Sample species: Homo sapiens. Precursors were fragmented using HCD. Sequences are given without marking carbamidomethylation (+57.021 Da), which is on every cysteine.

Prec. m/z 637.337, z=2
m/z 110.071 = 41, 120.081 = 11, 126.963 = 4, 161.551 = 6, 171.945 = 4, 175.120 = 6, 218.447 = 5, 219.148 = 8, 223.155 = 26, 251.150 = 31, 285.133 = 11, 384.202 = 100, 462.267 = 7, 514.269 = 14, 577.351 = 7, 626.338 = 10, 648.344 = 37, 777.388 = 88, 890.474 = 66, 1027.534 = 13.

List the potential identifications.
VFHIEWSSIR
How sure: firm, 99%

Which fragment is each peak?
110.07 (H immonium), 120.08 (F immonium), 175.12 (y1), 219.15 (a2), 223.16 (int. HI-28), 251.15 (int. HI), 285.13 (int. FH), 384.20 (b3), 462.27 (y4), 514.27 (y8^2), 626.34 (b5), 648.34 (y5), 777.39 (y6), 890.47 (y7), 1027.53 (y8)

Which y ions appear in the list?
y1, y4, y5, y6, y7 and y8.

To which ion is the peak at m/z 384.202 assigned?
m/z: 384.202 | Ion: b3 | Description: the first 3 residues (VFH), charge 1+